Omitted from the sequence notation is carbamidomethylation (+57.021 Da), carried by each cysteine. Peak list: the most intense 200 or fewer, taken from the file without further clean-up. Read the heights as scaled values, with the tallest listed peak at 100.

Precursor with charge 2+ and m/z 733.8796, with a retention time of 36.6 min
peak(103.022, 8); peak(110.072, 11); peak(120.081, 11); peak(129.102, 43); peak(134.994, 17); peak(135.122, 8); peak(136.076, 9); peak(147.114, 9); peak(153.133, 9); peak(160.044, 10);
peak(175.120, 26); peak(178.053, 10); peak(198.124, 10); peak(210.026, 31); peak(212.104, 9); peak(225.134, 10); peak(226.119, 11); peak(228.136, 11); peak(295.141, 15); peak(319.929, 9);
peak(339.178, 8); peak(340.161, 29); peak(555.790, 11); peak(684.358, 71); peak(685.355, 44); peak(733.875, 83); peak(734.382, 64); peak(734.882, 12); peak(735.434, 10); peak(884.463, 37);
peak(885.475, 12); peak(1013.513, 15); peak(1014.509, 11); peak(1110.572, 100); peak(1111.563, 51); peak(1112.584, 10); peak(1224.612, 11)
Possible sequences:
1. KNNPESLPQHFR, probability 99%
PTMs: none
Chemical formula: C64H99N21O19
Calculated monoisotopic mass: 1465.7426 Da
Share of listed intensity explained: 67%
Bond coverage: 6 of 11
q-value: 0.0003
Measured neutral mass: 1465.745 Da
Identified fragments: 110.072: imm. H | 120.081: imm. F | 175.120: y1 | 212.104: internal-NP | 225.134: b2-H2O | 226.119: b2-NH3 | 339.178: b3-H2O | 340.161: b3-NH3 | 555.790: y9++ | 684.358: y5 | 685.355: y5 iso1 | 733.875: p++ | 734.382: p++ iso1 | 734.882: p++ iso2 | 884.463: y7 | 1013.513: y8 | 1014.509: y8 iso1 | 1110.572: y9 | 1224.612: y10

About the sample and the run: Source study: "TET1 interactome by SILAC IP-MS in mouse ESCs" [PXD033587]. Sample from Mus musculus. Recorded for this sample: material: embryonic stem cells; silac mix: Tet1 FLAG IP (light) vs empty vector IP (heavy). The peptides result from digestion with trypsin. The mass spectrometer used was LTQ Orbitrap Velos, with HCD as the fragmentation method.